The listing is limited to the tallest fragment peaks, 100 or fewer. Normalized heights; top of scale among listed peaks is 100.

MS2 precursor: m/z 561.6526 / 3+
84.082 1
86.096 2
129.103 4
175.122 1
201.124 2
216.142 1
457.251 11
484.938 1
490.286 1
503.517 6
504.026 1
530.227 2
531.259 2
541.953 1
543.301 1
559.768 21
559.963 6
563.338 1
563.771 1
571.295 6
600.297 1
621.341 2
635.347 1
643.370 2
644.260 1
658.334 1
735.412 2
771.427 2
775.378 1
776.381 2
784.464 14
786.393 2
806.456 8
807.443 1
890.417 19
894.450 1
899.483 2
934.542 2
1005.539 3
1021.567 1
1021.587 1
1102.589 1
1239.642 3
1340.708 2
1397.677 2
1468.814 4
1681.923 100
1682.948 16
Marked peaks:
175.122  y1 +R
784.464  y7
635.347  y11^2
1340.708  y12 +A
1468.814  y13 +K
658.334  b6
786.393  b7 +Q
899.483  b8 +L
1682.948  precursor
84.082  K-NH3 immonium
86.096  L/I immonium
Peptide call: LTKAEDQLPAKDVVR [90%]
Elemental formula: C73H127N21O24 | Share of listed intensity explained: 17% | Bond coverage: 7 of 14 | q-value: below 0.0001 | Protein: Protein translocase subunit SecD (secD, A0A327N2P5) | Residues the ladder does not order: L1-T2, E5-D6, P9-V14

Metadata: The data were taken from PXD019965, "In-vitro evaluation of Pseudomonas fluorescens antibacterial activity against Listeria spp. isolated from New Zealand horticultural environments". The material is from Pseudomonas fluorescens. Conditions of this sample: material: cells; medium: BHI broth; time: 24 h growth; extract: whole-cell lysate, tryptic digest. Digestion was done with trypsin. These spectra were measured on TripleTOF 6600.